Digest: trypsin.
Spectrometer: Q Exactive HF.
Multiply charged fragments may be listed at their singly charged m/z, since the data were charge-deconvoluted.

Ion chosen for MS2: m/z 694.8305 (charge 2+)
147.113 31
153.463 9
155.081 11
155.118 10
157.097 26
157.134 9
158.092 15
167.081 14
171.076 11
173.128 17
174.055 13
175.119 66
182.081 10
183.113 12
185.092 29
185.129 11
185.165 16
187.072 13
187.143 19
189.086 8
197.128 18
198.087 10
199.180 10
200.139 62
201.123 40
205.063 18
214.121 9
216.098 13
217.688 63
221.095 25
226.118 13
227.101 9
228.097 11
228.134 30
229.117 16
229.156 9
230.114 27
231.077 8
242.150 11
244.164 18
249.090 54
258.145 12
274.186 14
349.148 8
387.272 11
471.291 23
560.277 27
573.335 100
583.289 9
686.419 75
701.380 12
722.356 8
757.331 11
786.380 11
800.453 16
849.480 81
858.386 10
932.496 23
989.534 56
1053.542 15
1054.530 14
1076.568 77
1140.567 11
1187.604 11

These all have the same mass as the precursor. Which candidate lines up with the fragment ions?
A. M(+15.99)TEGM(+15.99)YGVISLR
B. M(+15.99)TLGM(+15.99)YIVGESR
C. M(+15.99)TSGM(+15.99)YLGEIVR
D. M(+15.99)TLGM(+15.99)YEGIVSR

C: M(+15.99)TSGM(+15.99)YLGEIVR.

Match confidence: 99%
Ions assigned: 158.092 y1-NH3 | 175.119 y1 | 185.092 b2-CH4SO | 221.095 a2 | 231.077 b2-H2O | 249.090 b2 | 274.186 y2 | 387.272 y3 | 573.335 y5 | 686.419 y6 | 849.480 y7 | 989.534 y9-CH4SO | 1053.542 y9 | 1076.568 y10-CH4SO | 1140.567 y10